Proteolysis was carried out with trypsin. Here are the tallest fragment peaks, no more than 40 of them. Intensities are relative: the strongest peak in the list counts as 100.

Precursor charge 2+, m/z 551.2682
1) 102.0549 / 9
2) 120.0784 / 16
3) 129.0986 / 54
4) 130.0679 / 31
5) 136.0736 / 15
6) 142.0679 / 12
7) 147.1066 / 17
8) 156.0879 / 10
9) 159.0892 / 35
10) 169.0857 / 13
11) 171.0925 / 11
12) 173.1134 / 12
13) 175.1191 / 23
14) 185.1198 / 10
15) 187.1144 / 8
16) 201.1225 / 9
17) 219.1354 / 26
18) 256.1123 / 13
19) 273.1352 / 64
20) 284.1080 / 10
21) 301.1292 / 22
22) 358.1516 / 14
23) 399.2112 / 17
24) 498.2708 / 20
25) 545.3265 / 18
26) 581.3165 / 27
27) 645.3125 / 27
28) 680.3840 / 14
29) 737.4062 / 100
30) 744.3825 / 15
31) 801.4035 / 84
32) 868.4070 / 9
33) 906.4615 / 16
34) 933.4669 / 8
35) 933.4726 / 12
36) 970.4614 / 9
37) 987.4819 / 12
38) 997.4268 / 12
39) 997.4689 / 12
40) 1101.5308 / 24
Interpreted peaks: y1 = 175.1191 | y3 = 399.2112 | y5 = 645.3125 | y6 = 744.3825 | y7 = 801.4035 | y8 = 987.4819 | b2 = 301.1292 | b3 = 358.1516 | y5-CH4SO = 581.3165 | y6-CH4SO = 680.3840 | y7-CH4SO = 737.4062 | y8-NH3 = 970.4614 | a2 = 273.1352 | precursor = 1101.5308 | imm(W) = 159.0892
Interpretation: NWGVM[Oxidation]VSHR (prob. 0.99)
Error: +3.0 ppm
Intensity explained: 56%
Precursor neutral mass: 1100.522 Da
Peptide ends: one end was not made by the enzyme
Residues the ladder does not order: M5-V6, S7-H8